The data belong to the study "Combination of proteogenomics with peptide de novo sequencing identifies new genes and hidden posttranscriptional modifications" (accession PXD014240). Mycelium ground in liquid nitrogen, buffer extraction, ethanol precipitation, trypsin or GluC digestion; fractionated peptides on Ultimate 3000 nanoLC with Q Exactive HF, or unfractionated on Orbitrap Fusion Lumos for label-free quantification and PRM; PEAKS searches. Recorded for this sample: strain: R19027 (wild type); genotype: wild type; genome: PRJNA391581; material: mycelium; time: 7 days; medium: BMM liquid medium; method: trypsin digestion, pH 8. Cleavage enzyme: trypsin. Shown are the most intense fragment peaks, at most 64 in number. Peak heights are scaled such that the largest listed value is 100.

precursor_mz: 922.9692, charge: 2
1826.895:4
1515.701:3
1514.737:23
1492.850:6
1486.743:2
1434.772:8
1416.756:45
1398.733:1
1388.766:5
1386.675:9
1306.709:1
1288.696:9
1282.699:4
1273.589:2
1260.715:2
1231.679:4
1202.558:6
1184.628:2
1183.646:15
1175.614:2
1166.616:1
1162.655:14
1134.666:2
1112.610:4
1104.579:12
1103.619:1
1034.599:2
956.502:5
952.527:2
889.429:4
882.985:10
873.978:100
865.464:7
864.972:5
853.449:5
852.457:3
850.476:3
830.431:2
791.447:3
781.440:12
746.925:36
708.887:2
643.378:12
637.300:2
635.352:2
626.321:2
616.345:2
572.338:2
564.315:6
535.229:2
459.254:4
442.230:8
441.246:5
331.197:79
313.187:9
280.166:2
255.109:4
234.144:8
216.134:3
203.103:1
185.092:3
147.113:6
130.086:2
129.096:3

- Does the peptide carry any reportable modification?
  Modified: yes (phosphorylation on S3).

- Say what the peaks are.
  130.086 y1-17
147.113 y1
185.092 int. PS
216.134 y2-18
234.144 y2
255.109 b3-98
313.187 y3-18
331.197 y3
441.246 y4-18
442.230 y4-17
459.254 y4
564.315 b6-98
572.338 y5
635.352 b7-98
637.300 b12^2
643.378 y6
708.887 b14-98^2
746.925 y14^2
781.440 y15-98^2
791.447 b8-98
830.431 y15^2
873.978 p-98^2
889.429 b8
956.502 y9
1104.579 b11-98
1112.610 y10
1166.616 y11-17
1175.614 b12-98
1183.646 y11
1202.558 b11
1273.589 b12
1282.699 y12
1288.696 b13-98
1386.675 b13
1416.756 b14-98
1486.743 a14
1492.850 y14
1514.737 b14

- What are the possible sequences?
  * ANS[Phospho]PLVARPTDALQPSK	0.99

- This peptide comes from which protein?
  Protein kinase domain-containing protein (SMACR_02534, A0A8S8ZQF9), residues 2 to 18.